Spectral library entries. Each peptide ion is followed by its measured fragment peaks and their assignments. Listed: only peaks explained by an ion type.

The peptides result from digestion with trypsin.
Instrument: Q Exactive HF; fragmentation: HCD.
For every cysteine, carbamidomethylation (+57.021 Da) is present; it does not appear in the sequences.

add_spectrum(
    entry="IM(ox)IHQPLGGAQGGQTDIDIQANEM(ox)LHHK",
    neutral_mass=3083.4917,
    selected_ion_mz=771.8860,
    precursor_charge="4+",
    mz=np.array([101.071, 110.071, 115.050, 129.065, 129.102, 130.086, 147.112, 186.086, 200.102, 201.122, 229.117, 243.108, 261.125, 266.124, 266.161, 284.170, 320.166, 421.229, 425.234, 445.190, 482.256, 511.267, 517.280, 517.777, 526.242, 610.313, 618.809, 639.325, 676.320, 732.862, 758.380, 790.375, 790.878, 808.901, 810.392, 840.898, 849.459, 906.477, 924.432, 929.949, 952.938, 953.440, 961.948, 962.452, 963.510, 977.453, 995.466, 1017.467, 1034.542, 1059.524, 1072.528, 1106.496, 1118.518, 1123.530, 1162.595, 1172.606, 1236.603, 1287.637, 1351.632]),
    intensity=np.array([53, 17, 12, 12, 24, 11, 17, 24, 15, 44, 26, 13, 12, 11, 10, 36, 27, 19, 11, 10, 16, 15, 10, 17, 10, 15, 14, 100, 14, 19, 10, 15, 16, 13, 11, 29, 30, 18, 29, 22, 12, 17, 40, 53, 44, 12, 48, 17, 48, 12, 38, 27, 10, 29, 12, 14, 16, 12, 21]),
    label=["immonium Q", "immonium H", "internal-GG", "internal-GA", "y1-H2O", "y1-NH3", "y1", "internal-QG", "internal-AQ", "internal-DI-CO", "internal-DI", "internal-QGG", "b2", "internal-HQ", "y2-H2O", "y2", "b5^2", "y3", "b7^2", "internal-TDID", "b9^2", "b4", "y4-NH3", "b10^2", "internal-M(ox)IHQ", "b12^2", "y10^2", "b5", "y11^2", "y12^2", "y13-CH4SO^2", "y13^2", "y13^2 iso1", "y14-CH4SO^2", "y6", "y14^2", "b7", "b8", "y7", "y17-CH4SO^2", "y17-H2O^2", "y17-NH3^2", "y17^2", "y17^2 iso1", "b9", "y8-H2O", "y8", "y18-NH3^2", "b10", "y9-CH4SO", "b21-NH3^2", "y9-NH3", "y21^2", "y9", "b11", "y10-CH4SO", "y10", "y11-CH4SO", "y11"]
)
Match confidence: 0.90

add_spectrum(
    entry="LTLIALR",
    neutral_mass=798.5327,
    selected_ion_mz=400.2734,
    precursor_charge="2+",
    mz=np.array([157.133, 158.092, 175.118, 185.128, 187.143, 197.128, 199.180, 215.138, 227.174, 236.664, 271.175, 288.202, 298.211, 310.211, 328.221, 342.212, 359.238, 455.296, 472.322, 568.379, 585.406, 668.443, 686.453]),
    intensity=np.array([5, 5, 28, 4, 58, 19, 14, 23, 4, 2, 9, 5, 5, 12, 2, 11, 48, 3, 63, 2, 100, 3, 51]),
    label=["internal-IA-CO", "y1-NH3", "y1", "internal-IA", "a2", "b2-H2O", "internal-LI-CO", "b2", "internal-LI", "y4^2", "y2-NH3", "y2", "internal-LIA", "b3-H2O", "b3", "y3-NH3", "y3", "y4-NH3", "y4", "y5-NH3", "y5", "y6-H2O", "y6"]
)
Match confidence: 0.99